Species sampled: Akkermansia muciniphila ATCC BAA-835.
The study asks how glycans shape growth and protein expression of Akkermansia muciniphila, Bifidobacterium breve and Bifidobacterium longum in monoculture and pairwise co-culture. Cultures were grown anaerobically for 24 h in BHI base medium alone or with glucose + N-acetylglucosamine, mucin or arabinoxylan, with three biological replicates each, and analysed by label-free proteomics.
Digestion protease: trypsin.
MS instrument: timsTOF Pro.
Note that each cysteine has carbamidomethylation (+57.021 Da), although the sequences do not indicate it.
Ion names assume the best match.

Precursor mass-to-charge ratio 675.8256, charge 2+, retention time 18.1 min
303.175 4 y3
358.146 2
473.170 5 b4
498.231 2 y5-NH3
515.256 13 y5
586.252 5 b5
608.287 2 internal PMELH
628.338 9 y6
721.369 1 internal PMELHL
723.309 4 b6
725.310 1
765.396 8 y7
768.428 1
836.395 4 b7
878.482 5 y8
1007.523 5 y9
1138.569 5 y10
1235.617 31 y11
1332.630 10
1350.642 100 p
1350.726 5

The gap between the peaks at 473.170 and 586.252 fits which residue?
Observed 113.082, residue mass 113.084, matched to leucine or isoleucine (L/I).

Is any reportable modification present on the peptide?
No, none to report.

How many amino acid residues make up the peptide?
12 amino acid residues.

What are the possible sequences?
DPMELHLPDAGR
Estimated confidence: 99%
Also possible: none close

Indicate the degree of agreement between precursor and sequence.
Calculation gives m/z 675.8272, hence an error of -2.3 ppm.

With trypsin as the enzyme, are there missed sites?
None present.

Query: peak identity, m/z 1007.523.
Ion y9 is the peak at m/z 1007.523: the last 9 residues (ELHLPDAGR), charge 1+.

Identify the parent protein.
DUF58 domain-containing protein (Amuc_1780, B2UMP2), residues 212 to 223.